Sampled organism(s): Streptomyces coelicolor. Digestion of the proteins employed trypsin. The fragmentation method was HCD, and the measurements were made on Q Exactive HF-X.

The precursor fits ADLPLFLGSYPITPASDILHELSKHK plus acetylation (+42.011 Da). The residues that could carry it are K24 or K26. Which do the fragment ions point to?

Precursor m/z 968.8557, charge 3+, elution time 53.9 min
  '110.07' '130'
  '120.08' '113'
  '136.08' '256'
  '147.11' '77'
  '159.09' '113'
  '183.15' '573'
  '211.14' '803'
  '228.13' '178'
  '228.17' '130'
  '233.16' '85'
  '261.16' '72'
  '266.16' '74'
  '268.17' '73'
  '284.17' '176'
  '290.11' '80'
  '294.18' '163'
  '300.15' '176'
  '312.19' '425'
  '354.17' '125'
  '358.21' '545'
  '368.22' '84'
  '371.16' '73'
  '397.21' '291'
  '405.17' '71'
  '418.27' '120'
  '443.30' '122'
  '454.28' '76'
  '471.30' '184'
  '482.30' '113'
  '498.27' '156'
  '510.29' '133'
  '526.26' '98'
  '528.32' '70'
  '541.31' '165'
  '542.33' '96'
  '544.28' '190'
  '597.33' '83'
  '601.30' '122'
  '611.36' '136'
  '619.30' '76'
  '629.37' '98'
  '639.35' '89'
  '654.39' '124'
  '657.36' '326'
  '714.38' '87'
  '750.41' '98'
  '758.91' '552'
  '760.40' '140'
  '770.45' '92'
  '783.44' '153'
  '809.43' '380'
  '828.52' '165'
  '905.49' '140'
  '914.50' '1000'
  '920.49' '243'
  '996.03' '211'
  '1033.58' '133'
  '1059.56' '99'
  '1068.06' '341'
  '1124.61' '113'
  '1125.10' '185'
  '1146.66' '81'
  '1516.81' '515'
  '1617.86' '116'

With the modification on K24 there is a fit to y1+ at 147.11 and y2+ at 284.17; with it on K26 there is not. The location is K24: ADLPLFLGSYPITPASDILHELSK(+42.01)HK.

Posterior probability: 99%
Matched peaks:
immonium H	110.07
immonium F	120.08
immonium Y	136.08
y1+	147.11
int. LP-CO	183.15
int. LP	211.14
int. LF-CO	233.16
int. LF	261.16
y2-H2O+	266.16
y2+	284.17
int. PIT-H2O	294.18
b3+	300.15
int. PIT	312.19
int. PLF	358.21
int. PASD	371.16
b4+	397.21
y3+	454.28
int. LPLF	471.30
a5+	482.30
b5+	510.29
int. PLFLG	528.32
y4+	541.31
a6+	629.37
b6-H2O+	639.35
y5+	654.39
b6+	657.36
y13++	758.91
b7+	770.45
y6+	783.44
y14++	809.43
y16-H2O++	905.49
b9+	914.50
y7+	920.49
y17++	996.03
y8+	1033.58
b10-H2O+	1059.56
y19++	1068.06
y20++	1124.61
y9+	1146.66
y13+	1516.81
y14+	1617.86